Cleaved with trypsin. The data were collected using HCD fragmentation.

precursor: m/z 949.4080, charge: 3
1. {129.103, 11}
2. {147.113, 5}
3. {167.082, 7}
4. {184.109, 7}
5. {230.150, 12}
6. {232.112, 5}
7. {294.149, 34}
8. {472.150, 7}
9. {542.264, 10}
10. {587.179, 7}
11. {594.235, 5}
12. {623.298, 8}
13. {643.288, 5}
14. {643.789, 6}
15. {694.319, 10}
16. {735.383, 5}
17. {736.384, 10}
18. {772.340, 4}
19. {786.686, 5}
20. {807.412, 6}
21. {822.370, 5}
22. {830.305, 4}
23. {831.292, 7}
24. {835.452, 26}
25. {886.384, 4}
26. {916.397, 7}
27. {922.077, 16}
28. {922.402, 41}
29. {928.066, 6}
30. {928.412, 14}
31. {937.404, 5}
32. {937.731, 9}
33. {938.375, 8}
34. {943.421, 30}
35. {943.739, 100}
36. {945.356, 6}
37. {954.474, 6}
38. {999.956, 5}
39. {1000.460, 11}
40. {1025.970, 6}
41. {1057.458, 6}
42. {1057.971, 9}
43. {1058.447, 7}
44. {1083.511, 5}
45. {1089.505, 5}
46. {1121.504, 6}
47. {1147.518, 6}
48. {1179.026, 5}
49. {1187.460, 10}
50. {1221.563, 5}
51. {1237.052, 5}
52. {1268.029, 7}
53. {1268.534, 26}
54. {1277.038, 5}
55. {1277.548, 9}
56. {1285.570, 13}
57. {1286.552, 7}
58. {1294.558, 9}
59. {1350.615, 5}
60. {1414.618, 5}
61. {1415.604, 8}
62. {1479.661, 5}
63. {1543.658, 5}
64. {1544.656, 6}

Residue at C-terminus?
Lysine, i.e. K.

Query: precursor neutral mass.
Result 2845.202 Da; calc: (m/z − 1.00728) × 3.

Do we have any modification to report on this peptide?
Yes. What should be reported: oxidation on M23.

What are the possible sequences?
QMDDDKDGGIEVEESDEFIREDM[Oxidation]K
Est. probability: 99%

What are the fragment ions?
[(129.103, "y1-H2O+"), (147.113, "y1+"), (230.150, "y2-CH4SO+"), (232.112, "a2+"), (294.149, "y2+"), (472.150, "b4-H2O+"), (542.264, "y8++"), (587.179, "b5-H2O+"), (594.235, "b11-NH3++"), (643.288, "y10++"), (643.789, "y10++ 13C"), (694.319, "y5+"), (772.340, "y12++"), (807.412, "y6+"), (830.305, "b7-H2O+"), (831.292, "b7-NH3+"), (886.384, "y14++"), (928.066, "parent-CH4SO+++"), (938.375, "b17-NH3++"), (943.739, "parent-NH3+++"), (954.474, "y7+"), (999.956, "y17++"), (1000.460, "y17++ 13C"), (1057.458, "y18++"), (1083.511, "y8+"), (1121.504, "y19++"), (1179.026, "y20++"), (1187.460, "b11-NH3+"), (1268.029, "b22-H2O++"), (1268.534, "y10-NH3+"), (1277.038, "b22++"), (1277.548, "b22++ 13C"), (1285.570, "y10+"), (1350.615, "y11-CH4SO+"), (1414.618, "y11+"), (1479.661, "y12-CH4SO+"), (1543.658, "y12+"), (1544.656, "y12+ 13C")]